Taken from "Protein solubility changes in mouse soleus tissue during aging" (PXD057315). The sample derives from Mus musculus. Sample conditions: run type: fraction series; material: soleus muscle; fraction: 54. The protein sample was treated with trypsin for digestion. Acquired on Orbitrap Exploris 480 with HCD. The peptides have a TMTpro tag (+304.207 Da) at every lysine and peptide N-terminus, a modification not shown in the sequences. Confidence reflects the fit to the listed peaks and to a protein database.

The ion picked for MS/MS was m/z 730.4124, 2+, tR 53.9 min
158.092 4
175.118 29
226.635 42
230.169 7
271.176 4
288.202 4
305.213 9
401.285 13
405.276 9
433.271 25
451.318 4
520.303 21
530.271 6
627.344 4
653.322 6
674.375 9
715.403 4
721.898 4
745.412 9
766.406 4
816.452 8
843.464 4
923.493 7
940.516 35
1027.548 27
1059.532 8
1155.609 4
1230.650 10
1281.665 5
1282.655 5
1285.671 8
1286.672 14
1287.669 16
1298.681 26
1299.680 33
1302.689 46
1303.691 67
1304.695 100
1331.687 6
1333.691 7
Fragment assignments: 940.516 y9 | 175.118 y1 | 1027.548 y10 | 433.271 b1 | 520.303 b2 | 401.285 y3 | 745.412 b5 | 305.213 intact tag | 674.375 b4 | 405.276 a1 | 816.452 b6 | 1059.532 b8 | 923.493 y9-NH3 | 627.344 y5-NH3 | 288.202 y2 | 271.176 y2-NH3 | 715.403 y6 | 158.092 y1-NH3 | 721.898 precursor-NH3(2+) | 843.464 y8
Putative peptide: QSPGAANELLR
Assignment confidence: secure, 99%
PTMs: only the fixed ones
Elemental formula: C56[13C]7H107N17[15N]2O20
Calculated monoisotopic mass: 1458.8115 Da
Mass error: -0.9 ppm
Intensity explained: 36%
Cleavages seen: 9 of 10
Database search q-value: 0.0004
Source protein: Neuroblastoma amplified sequence (Nbas, E9Q411)
Protein positions: 944-954
Measured neutral mass: 1458.810 Da
Order not fixed by the main ion series: N7-E8